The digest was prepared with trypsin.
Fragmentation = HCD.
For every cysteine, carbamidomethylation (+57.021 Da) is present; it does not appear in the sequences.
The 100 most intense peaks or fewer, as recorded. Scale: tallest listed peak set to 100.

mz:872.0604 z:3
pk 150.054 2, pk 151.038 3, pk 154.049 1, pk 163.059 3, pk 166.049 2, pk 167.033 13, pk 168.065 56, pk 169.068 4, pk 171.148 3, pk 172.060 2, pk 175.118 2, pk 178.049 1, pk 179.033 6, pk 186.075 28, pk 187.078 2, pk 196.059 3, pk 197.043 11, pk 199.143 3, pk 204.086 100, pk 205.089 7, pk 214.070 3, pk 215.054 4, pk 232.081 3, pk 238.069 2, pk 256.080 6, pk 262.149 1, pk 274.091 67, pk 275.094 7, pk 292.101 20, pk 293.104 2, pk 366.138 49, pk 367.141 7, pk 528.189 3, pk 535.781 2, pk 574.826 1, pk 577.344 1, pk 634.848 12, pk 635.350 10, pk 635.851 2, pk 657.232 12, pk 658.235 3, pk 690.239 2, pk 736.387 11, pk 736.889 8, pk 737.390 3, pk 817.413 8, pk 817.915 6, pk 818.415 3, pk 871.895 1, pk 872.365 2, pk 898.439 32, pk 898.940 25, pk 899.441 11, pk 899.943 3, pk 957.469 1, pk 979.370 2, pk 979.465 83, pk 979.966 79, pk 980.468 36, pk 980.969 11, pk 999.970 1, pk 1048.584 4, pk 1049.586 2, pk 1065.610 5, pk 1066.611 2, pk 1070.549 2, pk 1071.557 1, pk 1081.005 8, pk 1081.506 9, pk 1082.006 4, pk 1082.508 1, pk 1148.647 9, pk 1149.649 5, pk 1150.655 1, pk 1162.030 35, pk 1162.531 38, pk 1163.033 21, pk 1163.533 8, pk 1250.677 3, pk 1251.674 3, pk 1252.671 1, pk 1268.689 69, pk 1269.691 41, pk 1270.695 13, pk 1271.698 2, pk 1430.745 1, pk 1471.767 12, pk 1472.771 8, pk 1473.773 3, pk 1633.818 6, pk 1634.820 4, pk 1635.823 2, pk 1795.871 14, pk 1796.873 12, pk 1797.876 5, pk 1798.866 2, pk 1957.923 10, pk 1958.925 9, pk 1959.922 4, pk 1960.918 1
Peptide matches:
* VVLGAHN(HexNAc3Hex4NeuAc1)LSR 90%
Elemental formula: C105H176N20O56
Theoretical neutral mass: 2613.1539 Da
Error: +2.1 ppm
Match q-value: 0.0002
Annotation:
* 168.065 = ox HexNAc-2H2O
* 169.068 = ox HexNAc-2H2O iso1
* 171.148 = a2
* 175.118 = y1
* 186.075 = ox HexNAc-H2O
* 187.078 = ox HexNAc-H2O iso1
* 199.143 = b2
* 204.086 = ox HexNAc
* 205.089 = ox HexNAc iso1
* 262.149 = y2
* 274.091 = ox NeuAc-H2O
* 275.094 = ox NeuAc-H2O iso1
* 292.101 = ox NeuAc
* 293.104 = ox NeuAc iso1
* 366.138 = ox HexHexNAc
* 367.141 = ox HexHexNAc iso1
* 528.189 = ox Hex2HexNAc
* 577.344 = b6
* 634.848 = Y1(2+)
* 635.350 = Y1(2+) iso1
* 635.851 = Y1(2+) iso2
* 657.232 = ox HexHexNAcNeuAc
* 658.235 = ox HexHexNAcNeuAc iso1
* 736.387 = y7-18
* 737.390 = y7-18 iso1
* 817.413 = Y3(2+)
* 817.915 = Y3(2+) iso1
* 818.415 = Y3(2+) iso2
* 898.439 = Y4(2+)
* 898.940 = Y4(2+) iso1
* 899.441 = Y4(2+) iso2
* 899.943 = Y4(2+) iso3
* 979.465 = Y5(2+)
* 979.966 = Y5(2+) iso1
* 980.468 = Y5(2+) iso2
* 980.969 = Y5(2+) iso3
* 1065.610 = Y0
* 1066.611 = Y0 iso1
* 1268.689 = Y1
* 1269.691 = Y1 iso1
* 1270.695 = Y1 iso2
* 1271.698 = Y1 iso3
* 1471.767 = Y2
* 1472.771 = Y2 iso1
* 1473.773 = Y2 iso2
* 1633.818 = Y3
* 1634.820 = Y3 iso1
* 1635.823 = Y3 iso2
* 1795.871 = Y4
* 1796.873 = Y4 iso1
* 1797.876 = Y4 iso2
* 1798.866 = Y4 iso3
* 1957.923 = Y5
* 1958.925 = Y5 iso1
* 1959.922 = Y5 iso2
* 1960.918 = Y5 iso3